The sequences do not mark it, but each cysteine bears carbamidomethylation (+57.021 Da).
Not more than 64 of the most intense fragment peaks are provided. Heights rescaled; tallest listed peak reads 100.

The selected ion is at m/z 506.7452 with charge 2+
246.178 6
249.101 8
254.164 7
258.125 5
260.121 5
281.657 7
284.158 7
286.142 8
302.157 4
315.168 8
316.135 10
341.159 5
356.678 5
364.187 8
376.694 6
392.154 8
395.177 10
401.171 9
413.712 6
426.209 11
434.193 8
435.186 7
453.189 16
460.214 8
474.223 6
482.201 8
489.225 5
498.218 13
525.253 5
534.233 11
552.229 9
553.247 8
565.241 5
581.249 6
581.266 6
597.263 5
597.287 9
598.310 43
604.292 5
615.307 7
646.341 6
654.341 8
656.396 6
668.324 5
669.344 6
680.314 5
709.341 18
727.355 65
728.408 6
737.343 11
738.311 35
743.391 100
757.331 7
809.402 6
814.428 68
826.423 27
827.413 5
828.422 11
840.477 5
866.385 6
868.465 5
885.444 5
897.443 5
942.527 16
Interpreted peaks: 598.310 (y4), 727.355 (y5 +E), 826.423 (y6 +V), 413.712 (y6^2), 897.443 (y7 +A), 286.142 (b3 +DAV), 738.311 (b6 +EHW), 866.385 (b7 +Q), 709.341 (y5-18), 809.402 (y6-17), 534.233 (b5-18), 453.189 (internal EHW), 581.249 (internal EHWQ)
Potential peptides:
#1 DAVEHWQK - confident
Backbone bonds with an ion: 6 of 7
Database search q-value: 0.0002
Order taken from the database: H5-W6
Apparently also in the isolation window: AKAPLGDDVK, 2+, precursor 507.29. Ions: 646.341 (y6), 743.391 (y7), 814.428 (y8), 942.527 (y9)

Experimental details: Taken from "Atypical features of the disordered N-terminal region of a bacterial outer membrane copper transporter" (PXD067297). Organism of origin: Caulobacter vibrioides NA1000. Protease for the digest: trypsin. The experiment used timsTOF Pro as its mass spectrometer.